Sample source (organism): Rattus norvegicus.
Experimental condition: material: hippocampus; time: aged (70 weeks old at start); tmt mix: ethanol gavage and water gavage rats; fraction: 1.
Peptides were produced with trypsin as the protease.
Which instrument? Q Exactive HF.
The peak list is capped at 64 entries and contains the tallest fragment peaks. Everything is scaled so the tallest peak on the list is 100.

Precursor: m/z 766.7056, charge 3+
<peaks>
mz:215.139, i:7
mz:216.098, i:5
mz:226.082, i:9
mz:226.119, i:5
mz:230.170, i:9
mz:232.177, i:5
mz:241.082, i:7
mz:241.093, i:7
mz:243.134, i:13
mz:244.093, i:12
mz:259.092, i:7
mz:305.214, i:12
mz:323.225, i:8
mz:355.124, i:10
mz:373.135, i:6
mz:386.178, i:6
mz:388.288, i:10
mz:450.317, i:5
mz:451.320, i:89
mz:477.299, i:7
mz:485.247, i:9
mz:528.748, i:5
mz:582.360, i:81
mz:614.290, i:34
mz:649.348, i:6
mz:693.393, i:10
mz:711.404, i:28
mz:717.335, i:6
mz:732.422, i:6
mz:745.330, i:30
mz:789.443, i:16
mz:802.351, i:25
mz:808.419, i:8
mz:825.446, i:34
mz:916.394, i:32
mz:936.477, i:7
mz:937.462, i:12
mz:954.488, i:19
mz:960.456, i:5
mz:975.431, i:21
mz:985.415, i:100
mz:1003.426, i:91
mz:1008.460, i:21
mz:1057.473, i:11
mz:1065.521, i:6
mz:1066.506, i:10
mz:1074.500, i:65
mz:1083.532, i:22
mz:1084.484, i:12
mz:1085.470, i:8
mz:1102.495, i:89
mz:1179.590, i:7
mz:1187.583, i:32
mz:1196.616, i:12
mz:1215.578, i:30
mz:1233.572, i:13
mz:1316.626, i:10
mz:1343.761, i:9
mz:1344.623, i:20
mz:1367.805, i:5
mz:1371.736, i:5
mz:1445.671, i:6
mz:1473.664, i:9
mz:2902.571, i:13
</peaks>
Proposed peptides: {"NRDVEMGNSVIEENEMK[+304.2071]": 0.99}
Molecular formula: C87[13C]7H157N25[15N]2O35S2 | Precursor mass error: -0.1 ppm | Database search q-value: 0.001 | From protein: Excitatory amino acid transporter 1 (Slc1a3, P24942) | Location: 504-520 | Protein's organism: Rattus norvegicus | Observed mass: 2297.095 Da | Order not fixed by the main ion series: N1-D3
Explained peaks:
215.139  int IE-CO
216.098  int EN-CO
226.082  int EN-H2O
241.082  int EE-H2O
243.134  int IE
244.093  int EN
259.092  int EE
305.214  intact tag
355.124  int EEN-H2O
373.135  int EEN
386.178  b3
451.320  y1
485.247  b4
582.360  y2
614.290  b5
693.393  y3-H2O
711.404  y3
717.335  a6
745.330  b6
802.351  b7
808.419  y4-NH3
825.446  y4
916.394  b8
936.477  y5-H2O
937.462  y5-NH3
954.488  y5
975.431  a9
985.415  b9-H2O
1003.426  b9
1065.521  y6-H2O
1066.506  y6-NH3
1074.500  a10
1083.532  y6
1084.484  b10-H2O
1085.470  b10-NH3
1102.495  b10
1179.590  y7-NH3
1187.583  a11
1196.616  y7
1215.578  b11
1316.626  a12
1344.623  b12
1445.671  a13
1473.664  b13